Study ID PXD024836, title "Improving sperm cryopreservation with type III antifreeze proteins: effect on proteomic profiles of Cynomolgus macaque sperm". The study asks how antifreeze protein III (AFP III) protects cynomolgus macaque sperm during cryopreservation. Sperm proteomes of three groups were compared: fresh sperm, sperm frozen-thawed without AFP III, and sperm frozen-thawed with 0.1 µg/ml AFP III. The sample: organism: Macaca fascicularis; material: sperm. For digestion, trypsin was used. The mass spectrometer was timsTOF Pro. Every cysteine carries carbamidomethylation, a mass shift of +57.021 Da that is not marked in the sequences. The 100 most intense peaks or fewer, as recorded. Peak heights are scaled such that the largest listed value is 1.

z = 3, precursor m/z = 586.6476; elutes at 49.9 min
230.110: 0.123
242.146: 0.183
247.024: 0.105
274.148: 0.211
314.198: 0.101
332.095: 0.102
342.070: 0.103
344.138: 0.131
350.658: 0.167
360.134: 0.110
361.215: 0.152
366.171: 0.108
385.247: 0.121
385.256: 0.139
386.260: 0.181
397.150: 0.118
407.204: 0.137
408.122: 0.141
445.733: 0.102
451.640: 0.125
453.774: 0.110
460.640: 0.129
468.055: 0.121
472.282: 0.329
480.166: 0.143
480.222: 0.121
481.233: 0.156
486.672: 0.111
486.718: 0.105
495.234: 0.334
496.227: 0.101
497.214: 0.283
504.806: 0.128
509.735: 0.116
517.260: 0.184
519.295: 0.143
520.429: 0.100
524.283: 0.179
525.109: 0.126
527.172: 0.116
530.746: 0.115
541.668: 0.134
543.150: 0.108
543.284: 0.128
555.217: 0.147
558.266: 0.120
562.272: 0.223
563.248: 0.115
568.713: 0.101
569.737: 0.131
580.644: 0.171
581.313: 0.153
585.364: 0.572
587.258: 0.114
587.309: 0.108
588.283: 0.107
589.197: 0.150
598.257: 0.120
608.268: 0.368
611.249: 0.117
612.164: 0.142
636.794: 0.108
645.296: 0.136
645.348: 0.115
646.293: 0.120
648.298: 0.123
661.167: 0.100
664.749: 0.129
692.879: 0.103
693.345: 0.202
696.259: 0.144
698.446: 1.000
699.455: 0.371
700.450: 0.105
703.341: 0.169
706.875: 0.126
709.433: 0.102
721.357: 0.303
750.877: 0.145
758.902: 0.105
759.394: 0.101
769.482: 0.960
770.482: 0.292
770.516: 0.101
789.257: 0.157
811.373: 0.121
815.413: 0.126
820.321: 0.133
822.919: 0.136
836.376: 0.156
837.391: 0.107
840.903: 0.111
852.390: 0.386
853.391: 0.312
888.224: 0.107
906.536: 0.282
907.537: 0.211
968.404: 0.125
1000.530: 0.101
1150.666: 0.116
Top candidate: IQNHDIMHAIISPLR (confidence 0.99)
Modifications: none
Formula: C77H128N24O21S
Precursor mass error: -11.2 ppm
Explained intensity: 42%
Bonds covered: 9 of 14
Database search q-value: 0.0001
Peptide ends: one end was not made by the enzyme
Order not fixed by the main ion series: N3-D5, P13-R15
Peaks accounted for: y3 385.256; y4 472.282; y6 698.446; y7 769.482; y7(2+) 385.247; y8 906.536; y8(2+) 453.774; y9(2+) 519.295; y10 1150.666; y13(2+) 758.902; y14(2+) 822.919; b2 242.146; b5 608.268; b6 721.357; b7 852.390; b8(2+) 495.234; b9(2+) 530.746; y12-H2O(2+) 692.879; b6-H2O 703.341; b8-NH3(2+) 486.718; p-H2O(3+) 580.644; internal-HDI 366.171; internal-HDIM 497.214; y6 iso1 699.455; y7 iso1 770.482; b7 iso1 853.391; y8 iso1 907.537